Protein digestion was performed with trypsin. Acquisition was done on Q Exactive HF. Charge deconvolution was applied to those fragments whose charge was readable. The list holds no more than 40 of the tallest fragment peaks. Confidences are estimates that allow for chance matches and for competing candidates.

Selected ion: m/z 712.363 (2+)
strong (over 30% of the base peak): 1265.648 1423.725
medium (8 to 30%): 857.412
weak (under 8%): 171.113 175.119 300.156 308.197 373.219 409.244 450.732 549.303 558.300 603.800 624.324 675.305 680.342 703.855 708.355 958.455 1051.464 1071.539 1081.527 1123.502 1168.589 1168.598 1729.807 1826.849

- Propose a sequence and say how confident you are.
  GTPPLTPSDSPQAR (confident)

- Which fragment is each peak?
    175.119 y1+
  308.197 int PPL
  409.244 int TPPL
  549.303 b6-H2O+
  558.300 y5+
  624.324 y12-H2O++
  703.855 p-NH3++
  857.412 y8+
  958.455 y9+
  1071.539 y10+
  1168.598 y11+
  1265.648 y12+
  1423.725 p+

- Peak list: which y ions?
  y1, y5, y8, y9, y10, y11 and y12.

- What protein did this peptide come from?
  Zinc finger CCHC domain-containing protein 8 (Zcchc8, Q9CYA6), residues 494 to 507.

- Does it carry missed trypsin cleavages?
  No site was missed.

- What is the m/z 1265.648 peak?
  It is y12+ at m/z 1265.648: the last 12 residues (PPLTPSDSPQAR), charge 1+.